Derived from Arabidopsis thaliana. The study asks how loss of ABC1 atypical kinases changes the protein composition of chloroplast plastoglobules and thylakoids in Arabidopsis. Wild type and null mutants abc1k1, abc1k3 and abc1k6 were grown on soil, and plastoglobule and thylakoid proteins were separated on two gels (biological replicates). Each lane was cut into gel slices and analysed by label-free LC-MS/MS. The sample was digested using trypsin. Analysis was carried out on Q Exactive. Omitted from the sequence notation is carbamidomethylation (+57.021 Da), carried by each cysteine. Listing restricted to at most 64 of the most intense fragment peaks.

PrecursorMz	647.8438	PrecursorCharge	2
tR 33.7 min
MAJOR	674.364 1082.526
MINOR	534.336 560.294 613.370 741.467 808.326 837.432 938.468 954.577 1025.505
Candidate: VLGSTYPW[Dioxidation]IAR (confidence 0.85)
Formula: C60H91N15O17; Theoretical neutral mass: 1293.6717 Da; Share of listed intensity explained: 79%; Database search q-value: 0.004
Labelled peaks:
674.364	y5
837.432	y6
938.468	y7
1025.505	y8
1082.526	y9